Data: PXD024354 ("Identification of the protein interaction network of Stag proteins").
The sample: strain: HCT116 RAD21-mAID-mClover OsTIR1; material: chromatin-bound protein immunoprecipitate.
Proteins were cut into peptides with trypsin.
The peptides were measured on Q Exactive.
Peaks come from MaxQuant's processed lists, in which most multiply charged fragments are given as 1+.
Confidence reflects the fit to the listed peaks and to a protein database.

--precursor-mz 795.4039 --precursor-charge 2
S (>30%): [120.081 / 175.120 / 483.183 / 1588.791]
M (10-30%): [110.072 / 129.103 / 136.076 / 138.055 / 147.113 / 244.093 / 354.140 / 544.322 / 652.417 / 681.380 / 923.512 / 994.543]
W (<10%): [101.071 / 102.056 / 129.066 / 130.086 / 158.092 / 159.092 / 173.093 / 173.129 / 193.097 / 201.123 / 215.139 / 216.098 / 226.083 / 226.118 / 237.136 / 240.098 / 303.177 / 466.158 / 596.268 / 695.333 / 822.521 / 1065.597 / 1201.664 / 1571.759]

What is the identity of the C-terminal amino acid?
R, that is, arginine.

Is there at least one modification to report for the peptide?
Yes. Modification(s): cyclisation to pyroglutamate on the N-terminus.

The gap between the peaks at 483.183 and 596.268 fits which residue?
A residue mass of 113.084, that of leucine or isoleucine (L/I), matches the observed gap of 113.085.

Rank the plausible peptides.
1) [Gln->pyro-Glu]-QQNELAELHANLAR (99%)

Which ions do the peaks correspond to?
101.071 is Imm-Q, 102.056 is Imm-E, 110.072 is Imm-H, 158.092 is y1-NH3, 175.120 is y1, 240.098 is b2, 354.140 is b3, 466.158 is b4-NH3, 483.183 is b4, 544.322 is y5, 596.268 is b5, 681.380 is y6, 923.512 is y8, 994.543 is y9

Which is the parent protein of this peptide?
Nuclear mitotic apparatus protein 1 (NUMA1, Q14980), residues 870 to 883.